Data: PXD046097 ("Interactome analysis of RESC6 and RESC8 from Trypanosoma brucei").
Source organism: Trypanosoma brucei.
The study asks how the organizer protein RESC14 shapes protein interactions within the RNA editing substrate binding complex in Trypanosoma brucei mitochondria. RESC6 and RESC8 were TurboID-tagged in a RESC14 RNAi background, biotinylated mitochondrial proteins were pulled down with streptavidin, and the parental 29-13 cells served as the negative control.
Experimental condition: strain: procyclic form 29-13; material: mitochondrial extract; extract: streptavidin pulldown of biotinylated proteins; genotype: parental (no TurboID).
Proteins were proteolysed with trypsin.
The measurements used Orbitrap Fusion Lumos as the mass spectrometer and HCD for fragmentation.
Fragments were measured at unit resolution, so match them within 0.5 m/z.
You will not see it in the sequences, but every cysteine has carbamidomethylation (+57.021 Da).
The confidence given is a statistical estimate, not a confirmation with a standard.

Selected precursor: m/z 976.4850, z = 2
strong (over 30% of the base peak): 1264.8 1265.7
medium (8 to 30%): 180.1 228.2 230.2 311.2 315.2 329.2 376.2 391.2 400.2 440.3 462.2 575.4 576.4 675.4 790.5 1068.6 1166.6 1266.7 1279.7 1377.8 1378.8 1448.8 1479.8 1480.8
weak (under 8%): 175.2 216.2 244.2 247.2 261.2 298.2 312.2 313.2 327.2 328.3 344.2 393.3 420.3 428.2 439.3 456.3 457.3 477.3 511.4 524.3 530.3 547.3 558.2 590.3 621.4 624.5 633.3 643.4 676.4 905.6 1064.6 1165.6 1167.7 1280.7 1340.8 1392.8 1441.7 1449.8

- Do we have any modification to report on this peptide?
  Yes, the peptide is modified: oxidation on M2.

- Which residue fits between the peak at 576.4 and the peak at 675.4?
  The two peaks differ by 99.0; this matches valine (V), residue mass 99.1.

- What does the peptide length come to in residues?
  18 residues in total.

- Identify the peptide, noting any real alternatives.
  LM[Oxidation]DQALPVYDDVVTGSGR, 99%

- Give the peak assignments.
  1264.8	y12
1265.7	y12 M+1
1377.8	y13
575.4	b5
675.4	y7
576.4	y6
790.5	y8
1378.8	y13 M+1
376.2	y4 or b3
1068.6	y10
1448.8	y14
261.2	b2
244.2	b2-NH3
477.3	y5
175.2	y1
905.6	y9
676.4	y7 M+1
558.2	b5-NH3
547.3	a5
1449.8	y14 M+1

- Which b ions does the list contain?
  b2 and b5.

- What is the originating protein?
  Cytochrome-c oxidase (Tb10.70.2320, Q38BB3), residues 58 to 75.

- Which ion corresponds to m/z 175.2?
  Identity of m/z 175.2: y1 - the last residue (R), charge 1+.